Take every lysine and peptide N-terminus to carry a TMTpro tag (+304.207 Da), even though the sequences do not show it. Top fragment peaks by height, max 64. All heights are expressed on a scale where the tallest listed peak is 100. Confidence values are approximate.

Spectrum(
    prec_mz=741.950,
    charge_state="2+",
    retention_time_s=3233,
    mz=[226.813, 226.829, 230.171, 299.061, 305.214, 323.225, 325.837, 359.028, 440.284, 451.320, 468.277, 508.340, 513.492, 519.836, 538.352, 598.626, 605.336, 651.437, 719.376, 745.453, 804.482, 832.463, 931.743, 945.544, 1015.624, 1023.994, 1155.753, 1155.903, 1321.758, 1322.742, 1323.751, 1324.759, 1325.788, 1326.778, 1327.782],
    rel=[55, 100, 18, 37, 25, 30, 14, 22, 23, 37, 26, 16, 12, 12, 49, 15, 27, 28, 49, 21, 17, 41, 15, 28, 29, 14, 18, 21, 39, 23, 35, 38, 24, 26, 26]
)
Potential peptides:
#1 YHNILSK | 99%
Modifications: only the fixed ones
Formula: C56[13C]14H113N13[15N]4O17
Intensity explained: 36%
Backbone bonds with an ion: 6 of 6
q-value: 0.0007
From protein: Adventurous gliding motility protein S (aglS, Q6MPL2)
Position in protein: 12-18
Organism: Bdellovibrio bacteriovorus
Neutral mass: 1481.885 Da
Residues whose order the peaks leave open: none
Fragment ions: 305.214: intact tag, 440.284: a1, 451.320: y1, 468.277: b1, 538.352: y2, 605.336: b2, 651.437: y3, 719.376: b3, 832.463: b4, 945.544: b5, 1015.624: y6

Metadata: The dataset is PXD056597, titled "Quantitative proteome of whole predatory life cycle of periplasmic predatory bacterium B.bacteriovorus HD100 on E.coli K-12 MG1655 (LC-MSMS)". The sample was taken from Bdellovibrio bacteriovorus HD100. Sample details: strain: HD100 and K-12 MG1655; material: cell pellet; genotype: wild type; medium: Ca/HEPES buffer. Protein cleavage by trypsin. Acquired on Orbitrap Fusion Lumos.